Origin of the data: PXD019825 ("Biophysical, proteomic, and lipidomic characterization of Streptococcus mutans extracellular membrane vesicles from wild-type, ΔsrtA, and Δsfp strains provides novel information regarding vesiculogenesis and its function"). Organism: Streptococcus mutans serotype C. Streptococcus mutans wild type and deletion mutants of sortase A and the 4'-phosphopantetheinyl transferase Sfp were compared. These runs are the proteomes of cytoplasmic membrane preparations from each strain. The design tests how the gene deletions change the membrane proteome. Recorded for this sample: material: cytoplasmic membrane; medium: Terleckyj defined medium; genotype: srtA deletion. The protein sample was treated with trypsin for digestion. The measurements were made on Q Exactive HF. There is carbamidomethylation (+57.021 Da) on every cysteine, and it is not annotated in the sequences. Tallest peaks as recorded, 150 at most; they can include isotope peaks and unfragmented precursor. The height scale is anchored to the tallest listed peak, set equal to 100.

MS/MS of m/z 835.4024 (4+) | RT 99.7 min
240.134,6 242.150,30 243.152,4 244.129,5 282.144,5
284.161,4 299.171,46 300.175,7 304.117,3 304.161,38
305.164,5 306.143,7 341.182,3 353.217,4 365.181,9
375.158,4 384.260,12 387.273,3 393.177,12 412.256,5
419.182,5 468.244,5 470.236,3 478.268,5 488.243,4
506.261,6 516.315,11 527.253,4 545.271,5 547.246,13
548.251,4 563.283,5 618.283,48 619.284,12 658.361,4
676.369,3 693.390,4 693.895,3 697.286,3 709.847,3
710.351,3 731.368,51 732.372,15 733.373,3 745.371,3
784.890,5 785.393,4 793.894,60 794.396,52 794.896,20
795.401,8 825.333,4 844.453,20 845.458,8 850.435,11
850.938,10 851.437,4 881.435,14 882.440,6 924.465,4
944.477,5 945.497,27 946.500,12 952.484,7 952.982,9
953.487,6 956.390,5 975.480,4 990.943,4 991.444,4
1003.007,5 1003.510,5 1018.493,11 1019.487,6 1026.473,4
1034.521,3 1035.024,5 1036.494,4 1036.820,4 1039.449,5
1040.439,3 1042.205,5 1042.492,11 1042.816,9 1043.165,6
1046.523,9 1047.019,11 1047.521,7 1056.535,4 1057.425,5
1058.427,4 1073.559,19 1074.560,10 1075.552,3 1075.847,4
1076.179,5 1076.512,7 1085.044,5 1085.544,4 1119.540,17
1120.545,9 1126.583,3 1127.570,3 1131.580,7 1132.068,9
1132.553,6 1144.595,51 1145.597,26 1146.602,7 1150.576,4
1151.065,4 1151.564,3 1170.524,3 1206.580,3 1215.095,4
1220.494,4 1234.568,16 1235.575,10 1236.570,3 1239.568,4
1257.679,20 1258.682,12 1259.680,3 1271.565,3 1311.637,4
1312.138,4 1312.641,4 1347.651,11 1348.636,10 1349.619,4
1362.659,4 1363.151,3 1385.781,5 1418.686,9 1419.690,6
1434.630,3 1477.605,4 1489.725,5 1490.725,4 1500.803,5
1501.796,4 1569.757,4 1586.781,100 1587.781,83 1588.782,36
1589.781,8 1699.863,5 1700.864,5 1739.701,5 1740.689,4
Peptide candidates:
  LTSDAQTGHQMTYQEFDKIAQTLIAQDER [99%]
PTMs: none | Intensity explained: 35% | Bonds covered: 17 of 28 | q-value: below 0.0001
Peak identities: 304.161: y2, 547.246: y4, 618.283: y5, 731.368: y6, 844.453: y7, 945.497: y8, 1073.559: y9, 1144.595: y10, 1257.679: y11, 1385.781: y12, 693.390: y12^2+, 1500.803: y13, 952.982: y16^2+, 1034.521: y17^2+, 1085.044: y18^2+, 1150.576: y19^2+, 1311.637: y22^2+, 1075.847: y28^3+, 1170.524: b11, 1271.565: b12, 1434.630: b13, 1056.535: y9-NH3, 1126.583: y10-H2O, 1127.570: y10-NH3, 944.477: y16-NH3^2+, 284.161: b3-H2O, 1239.568: b22-NH3^2+, 393.177: TYQ internal, 305.164: y2 iso1, 548.251: y4 iso1, 619.284: y5 iso1, 693.895: y12^2+ iso1, 732.372: y6 iso1, 733.373: y6 iso2, 845.458: y7 iso1, 946.500: y8 iso1, 953.487: y16^2+ iso1, 1035.024: y17^2+ iso1, 1074.560: y9 iso1, 1076.179: y28^3+ iso1, 1076.512: y28^3+ iso2, 1085.544: y18^2+ iso1, 1145.597: y10 iso1, 1146.602: y10 iso2, 1258.682: y11 iso1, 1259.680: y11 iso2, 1312.138: y22^2+ iso1, 1312.641: y22^2+ iso2, 1501.796: y13 iso1
Probably co-isolated: IQGISTGFIPAALDTHSYDEVIR [z=3] - 242.150: b2, 299.171: b3, 387.273: y3, 412.256: b4, 516.315: y4, 881.435: y7, 1018.493: y8, 1119.540: y9, 1234.568: y10, 1347.651: y11, 1418.686: y12, 1489.725: y13, 1586.781: y14, 1699.863: y15